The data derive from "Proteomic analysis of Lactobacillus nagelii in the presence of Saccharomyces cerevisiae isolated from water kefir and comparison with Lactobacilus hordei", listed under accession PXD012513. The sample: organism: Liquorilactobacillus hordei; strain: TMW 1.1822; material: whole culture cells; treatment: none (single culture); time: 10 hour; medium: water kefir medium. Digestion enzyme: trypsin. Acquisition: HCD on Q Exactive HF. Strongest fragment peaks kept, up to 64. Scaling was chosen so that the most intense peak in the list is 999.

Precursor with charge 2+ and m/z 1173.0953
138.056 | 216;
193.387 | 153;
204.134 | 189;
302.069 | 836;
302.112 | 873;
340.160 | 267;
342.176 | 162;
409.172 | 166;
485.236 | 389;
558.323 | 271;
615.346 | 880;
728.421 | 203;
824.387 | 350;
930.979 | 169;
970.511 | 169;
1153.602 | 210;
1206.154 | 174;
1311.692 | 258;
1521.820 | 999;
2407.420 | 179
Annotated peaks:
m/z 204.134: y2 +GK
m/z 558.323: y6
m/z 615.346: y7 +G
m/z 728.421: y8 +L
m/z 1153.602: y11 +FMF
m/z 1311.692: y13 +GT
m/z 1521.820: y15 +PL
m/z 930.979: y18^2 +PNQ
m/z 485.236: b5
m/z 824.387: b8 +PNQ
m/z 340.160: internal-PNQ
First choice: AGLQDPNQPLGTFMFLGPTGVGK
Confidence: very likely
Modifications: none
Chemical formula: C106H165N27O31S
Mass error: -5.3 ppm
Backbone bonds with an ion: 8 of 22
Protein: Chaperone protein ClpB (clpB, A0A3Q8CCA7)
Residues: 590-612
Species: Liquorilactobacillus hordei
Neutral mass: 2344.176 Da